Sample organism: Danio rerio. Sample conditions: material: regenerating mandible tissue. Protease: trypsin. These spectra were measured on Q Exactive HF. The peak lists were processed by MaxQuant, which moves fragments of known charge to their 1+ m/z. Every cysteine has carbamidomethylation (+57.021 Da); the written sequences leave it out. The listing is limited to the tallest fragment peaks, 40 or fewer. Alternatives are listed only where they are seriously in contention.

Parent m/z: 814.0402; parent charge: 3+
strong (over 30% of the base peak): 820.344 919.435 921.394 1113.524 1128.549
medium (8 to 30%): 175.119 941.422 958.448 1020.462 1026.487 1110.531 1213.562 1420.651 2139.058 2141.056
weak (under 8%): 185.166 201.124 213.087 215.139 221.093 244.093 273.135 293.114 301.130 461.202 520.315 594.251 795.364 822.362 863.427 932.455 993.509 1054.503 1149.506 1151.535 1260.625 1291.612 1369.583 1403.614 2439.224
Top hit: QGPHFVEYLGYEVTPECCVR
Match confidence: high
Molecular formula: C108H158N28O33S2
Calculated mass: 2439.0988 Da
Organism: Danio rerio
Stretches of unproven order: Q1-Y8, P15-E16, C17-V19
Annotation: 820.344 [y6], 921.394 [y7], 1128.549 [b10], 1020.462 [y8], 958.448 [b8], 1110.531 [b10-H2O], 1420.651 [b12], 941.422 [b8-NH3], 175.119 [y1], 1149.506 [y9], 1054.503 [b9-NH3], 201.124 [int. VT], 594.251 [y4], 293.114 [int. EY], 1369.583 [y11], 221.093 [int. GY], 1291.612 [b11], 461.202 [y7^2]